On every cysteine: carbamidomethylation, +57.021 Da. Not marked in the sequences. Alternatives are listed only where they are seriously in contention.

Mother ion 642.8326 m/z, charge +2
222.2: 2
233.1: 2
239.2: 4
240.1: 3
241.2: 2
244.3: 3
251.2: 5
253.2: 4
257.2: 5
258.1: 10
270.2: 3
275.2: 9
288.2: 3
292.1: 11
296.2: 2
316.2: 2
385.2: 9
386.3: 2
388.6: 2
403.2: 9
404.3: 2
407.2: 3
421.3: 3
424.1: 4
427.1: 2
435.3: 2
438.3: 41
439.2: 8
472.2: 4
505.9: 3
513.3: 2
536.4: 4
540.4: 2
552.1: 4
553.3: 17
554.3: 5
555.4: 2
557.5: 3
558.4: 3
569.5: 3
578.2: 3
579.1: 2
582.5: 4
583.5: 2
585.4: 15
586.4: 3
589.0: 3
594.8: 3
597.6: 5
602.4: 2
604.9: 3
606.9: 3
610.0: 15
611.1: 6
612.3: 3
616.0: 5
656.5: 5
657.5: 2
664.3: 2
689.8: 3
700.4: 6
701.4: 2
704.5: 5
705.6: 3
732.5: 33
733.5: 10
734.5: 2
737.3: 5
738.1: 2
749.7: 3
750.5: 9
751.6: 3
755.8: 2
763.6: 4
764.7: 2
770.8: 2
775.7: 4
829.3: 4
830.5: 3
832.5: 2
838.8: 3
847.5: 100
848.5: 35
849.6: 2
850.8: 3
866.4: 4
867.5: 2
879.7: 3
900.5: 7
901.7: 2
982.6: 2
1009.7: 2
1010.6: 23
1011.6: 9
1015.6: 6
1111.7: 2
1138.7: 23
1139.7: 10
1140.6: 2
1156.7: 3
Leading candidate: LRDSLFN[+0.9840]YQK
Confidence: 99%
Molecular formula: C58H89N15O18
Monoisotopic mass: 1283.6510 Da
Mass error: -0.3 ppm
Matched intensity: 61%
Observed mass: 1283.651 Da
Matched peaks: 253.2 b2-NH3 | 257.2 y2-H2O | 270.2 b2 | 275.2 y2 | 385.2 b3 | 386.3 b3 isotope | 421.3 y3-NH3 | 438.3 y3 | 439.2 y3 isotope | 553.3 y4 | 554.3 y4 isotope | 585.4 b5 | 700.4 y5 | 701.4 y5 isotope | 704.5 a6 | 732.5 b6 | 733.5 b6 isotope | 847.5 b7 | 848.5 b7 isotope | 900.5 y7 | 901.7 y7 isotope | 982.6 a8 | 1010.6 b8 | 1011.6 b8 isotope | 1015.6 y8 | 1138.7 b9 | 1139.7 b9 isotope

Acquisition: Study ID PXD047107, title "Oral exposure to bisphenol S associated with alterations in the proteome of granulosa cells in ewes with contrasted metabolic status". The sample was obtained from Ovis aries. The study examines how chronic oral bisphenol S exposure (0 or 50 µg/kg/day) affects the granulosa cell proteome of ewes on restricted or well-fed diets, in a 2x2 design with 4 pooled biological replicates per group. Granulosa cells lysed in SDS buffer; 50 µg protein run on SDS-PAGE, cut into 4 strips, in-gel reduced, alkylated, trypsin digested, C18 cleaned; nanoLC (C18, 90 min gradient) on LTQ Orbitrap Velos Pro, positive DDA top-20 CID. Experimental condition: strain: Ile-de-France; material: granulosa cells from preovulatory follicles; fraction: gel band 1. Digestion protease: trypsin. Spectrometer: LTQ Orbitrap Velos. The fragment scans are low resolution (about ±0.5 m/z).